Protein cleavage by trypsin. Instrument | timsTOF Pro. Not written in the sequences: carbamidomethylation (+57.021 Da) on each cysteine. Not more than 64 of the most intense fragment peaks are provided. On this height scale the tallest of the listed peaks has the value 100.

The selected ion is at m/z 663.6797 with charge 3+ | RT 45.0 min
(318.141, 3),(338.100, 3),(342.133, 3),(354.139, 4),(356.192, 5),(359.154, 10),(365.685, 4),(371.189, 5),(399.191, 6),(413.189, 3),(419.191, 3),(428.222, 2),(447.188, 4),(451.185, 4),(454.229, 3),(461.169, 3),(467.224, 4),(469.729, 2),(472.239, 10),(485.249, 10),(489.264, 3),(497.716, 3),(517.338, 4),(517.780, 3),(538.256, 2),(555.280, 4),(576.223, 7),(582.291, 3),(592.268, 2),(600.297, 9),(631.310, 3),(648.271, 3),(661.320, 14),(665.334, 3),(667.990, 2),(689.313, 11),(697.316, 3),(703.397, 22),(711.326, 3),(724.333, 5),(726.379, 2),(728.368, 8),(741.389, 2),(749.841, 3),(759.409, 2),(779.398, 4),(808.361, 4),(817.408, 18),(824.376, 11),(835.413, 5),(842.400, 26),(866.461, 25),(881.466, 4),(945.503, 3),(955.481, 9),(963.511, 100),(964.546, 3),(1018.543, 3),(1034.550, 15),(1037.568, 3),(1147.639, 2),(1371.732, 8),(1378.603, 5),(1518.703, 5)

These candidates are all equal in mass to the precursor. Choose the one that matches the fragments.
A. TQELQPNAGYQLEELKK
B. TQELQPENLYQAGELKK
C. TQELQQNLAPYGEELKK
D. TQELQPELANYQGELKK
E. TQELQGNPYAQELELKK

The answer is C, TQELQQNLAPYGEELKK.

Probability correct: 99%
Peaks accounted for: b3-NH3 342.13, int(QNL) 356.19, b3 359.15, int(QEL) 371.19, int(PYGE) 447.19, b4-H2O 454.23, b4 472.24, y4 517.34, y9++ 517.78, b5-H2O 582.29, b5 600.30, int(PYGEEL) 689.31, y6 703.40, b6-NH3 711.33, y13++ 759.41, b7 842.40, y7 866.46, y8-H2O 945.50, b8 955.48, y8 963.51, y9 1034.55, y10 1147.64, y12-H2O 1371.73